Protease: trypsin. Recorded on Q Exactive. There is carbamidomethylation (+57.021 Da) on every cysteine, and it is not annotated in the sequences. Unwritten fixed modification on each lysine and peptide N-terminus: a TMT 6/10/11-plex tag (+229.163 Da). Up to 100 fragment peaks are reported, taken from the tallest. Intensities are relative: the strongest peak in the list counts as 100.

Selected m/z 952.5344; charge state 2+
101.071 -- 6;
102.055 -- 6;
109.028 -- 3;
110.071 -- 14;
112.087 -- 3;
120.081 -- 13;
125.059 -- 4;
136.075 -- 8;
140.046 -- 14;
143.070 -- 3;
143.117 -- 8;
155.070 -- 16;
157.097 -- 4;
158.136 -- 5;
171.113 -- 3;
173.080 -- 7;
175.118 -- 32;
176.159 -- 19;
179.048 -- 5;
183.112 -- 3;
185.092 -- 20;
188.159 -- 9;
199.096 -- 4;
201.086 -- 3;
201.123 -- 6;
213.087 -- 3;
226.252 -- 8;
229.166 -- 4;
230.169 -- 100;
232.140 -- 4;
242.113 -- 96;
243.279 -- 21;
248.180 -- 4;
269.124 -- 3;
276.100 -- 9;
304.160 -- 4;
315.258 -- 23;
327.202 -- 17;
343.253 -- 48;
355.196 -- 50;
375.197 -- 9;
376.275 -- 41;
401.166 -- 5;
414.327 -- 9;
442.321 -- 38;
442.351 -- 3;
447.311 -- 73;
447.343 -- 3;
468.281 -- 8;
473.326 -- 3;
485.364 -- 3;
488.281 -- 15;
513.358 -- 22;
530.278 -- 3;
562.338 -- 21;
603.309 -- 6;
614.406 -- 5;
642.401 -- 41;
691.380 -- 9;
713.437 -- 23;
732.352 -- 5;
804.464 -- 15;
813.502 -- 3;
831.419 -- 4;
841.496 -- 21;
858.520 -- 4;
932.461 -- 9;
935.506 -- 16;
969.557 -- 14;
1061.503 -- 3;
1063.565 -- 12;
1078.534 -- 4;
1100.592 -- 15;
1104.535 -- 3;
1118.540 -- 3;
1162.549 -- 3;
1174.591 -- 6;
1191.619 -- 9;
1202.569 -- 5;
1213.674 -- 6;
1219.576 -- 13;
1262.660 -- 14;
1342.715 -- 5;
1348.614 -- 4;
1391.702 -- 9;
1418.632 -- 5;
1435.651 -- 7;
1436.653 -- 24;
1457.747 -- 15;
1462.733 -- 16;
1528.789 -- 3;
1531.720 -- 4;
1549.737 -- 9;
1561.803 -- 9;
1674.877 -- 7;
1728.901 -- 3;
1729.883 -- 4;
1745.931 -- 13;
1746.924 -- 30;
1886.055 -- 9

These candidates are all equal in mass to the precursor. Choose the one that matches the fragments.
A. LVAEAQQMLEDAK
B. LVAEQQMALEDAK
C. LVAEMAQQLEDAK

Selected: A, LVAEAQQMLEDAK. Matched b and y ions: 24 for A, 18 for B and 18 for C.

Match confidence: very strong
Peak assignments: y1 at 376.275 | y2 at 447.311 | y3 at 562.338 | y4 at 691.380 | y5 at 804.464 | y6 at 935.506 | y7 at 1063.565 | y8 at 1191.619 | y9 at 1262.660 | y10 at 1391.702 | y11 at 1462.733 | y12 at 1561.803 | b1 at 343.253 | b2 at 442.321 | b3 at 513.358 | b4 at 642.401 | b5 at 713.437 | b6 at 841.496 | b7 at 969.557 | b8 at 1100.592 | b9 at 1213.674 | b10 at 1342.715 | b11 at 1457.747 | b12 at 1528.789 | y8-NH3 at 1174.591 | a1 at 315.258 | a2 at 414.327 | a3 at 485.364 | a4 at 614.406 | a6 at 813.502 | internal VA-CO at 143.117 | internal VA at 171.113 | internal AE at 201.086 | imm Q at 101.071 | imm E at 102.055 | intact tag at 230.169